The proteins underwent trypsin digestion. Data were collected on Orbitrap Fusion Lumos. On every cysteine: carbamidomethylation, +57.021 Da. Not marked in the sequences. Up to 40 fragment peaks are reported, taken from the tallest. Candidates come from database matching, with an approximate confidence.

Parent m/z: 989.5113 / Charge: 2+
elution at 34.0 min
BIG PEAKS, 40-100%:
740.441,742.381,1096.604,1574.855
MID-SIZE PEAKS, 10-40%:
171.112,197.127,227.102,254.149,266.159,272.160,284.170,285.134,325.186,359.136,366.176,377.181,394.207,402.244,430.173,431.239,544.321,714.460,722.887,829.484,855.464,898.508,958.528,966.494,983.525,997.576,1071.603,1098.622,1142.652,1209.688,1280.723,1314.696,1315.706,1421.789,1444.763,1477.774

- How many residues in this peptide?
  19 residues in total.

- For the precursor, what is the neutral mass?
  The value is 1977.008 Da, the product of (m/z − 1.00728) and 2.

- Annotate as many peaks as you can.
  284.170 -> y2 | 431.239 -> y3 | 544.321 -> y4 | 740.441 -> y6 | 898.508 -> y8 | 997.576 -> y9 | 1098.622 -> y10 | 1314.696 -> y12 | 171.112 -> b2 | 272.160 -> b3 | 266.159 -> y2-H2O | 254.149 -> b3-H2O | 325.186 -> b4-H2O | 1315.706 -> y12 iso1

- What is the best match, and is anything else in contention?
  GITASAYSETVGTPVLFHK, 0.99
Looks chimeric with: VLKPGGM(ox)AILQIPQDLNR, 2+, precursor 990.05. Ions: 402.244 -> y3 | 742.381 -> y6 | 855.464 -> y7 | 983.525 -> y8 | 1096.604 -> y9 | 1209.688 -> y10 | 1280.723 -> y11